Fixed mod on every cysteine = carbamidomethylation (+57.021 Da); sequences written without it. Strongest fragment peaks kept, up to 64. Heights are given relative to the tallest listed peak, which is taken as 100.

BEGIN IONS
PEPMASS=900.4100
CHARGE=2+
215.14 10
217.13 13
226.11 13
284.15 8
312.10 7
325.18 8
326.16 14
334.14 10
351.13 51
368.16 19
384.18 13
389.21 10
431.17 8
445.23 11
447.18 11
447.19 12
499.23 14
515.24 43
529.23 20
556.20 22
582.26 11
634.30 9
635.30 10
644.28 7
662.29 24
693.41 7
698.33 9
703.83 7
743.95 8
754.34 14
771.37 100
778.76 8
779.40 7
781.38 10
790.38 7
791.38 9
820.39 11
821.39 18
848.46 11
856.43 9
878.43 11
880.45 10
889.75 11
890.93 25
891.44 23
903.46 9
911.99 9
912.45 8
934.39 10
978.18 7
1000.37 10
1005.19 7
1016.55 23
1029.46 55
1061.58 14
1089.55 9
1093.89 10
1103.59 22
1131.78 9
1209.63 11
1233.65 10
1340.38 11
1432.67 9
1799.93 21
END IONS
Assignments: 368.16 [y2 +WY] | 515.24 [y3 +F] | 1029.46 [y8] | 447.19 [b4] | 771.37 [b7 +PNI] | 1432.67 [b13] | 754.34 [b7-NH3]
Best candidate: GEIM[+15.9949]PNIPQMSAFWY
Posterior probability: 65%

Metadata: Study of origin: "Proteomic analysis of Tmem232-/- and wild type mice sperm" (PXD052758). Organism(s): Mus musculus. Sample details: material: sperm from caudal epididymis; time: 8 weeks old; multiplexed genotypes: Tmem232 knockout and wild type. Proteins were digested with trypsin. For these measurements the instrument was timsTOF Pro. The software merged each recognised isotope cluster into one peak at charge 1.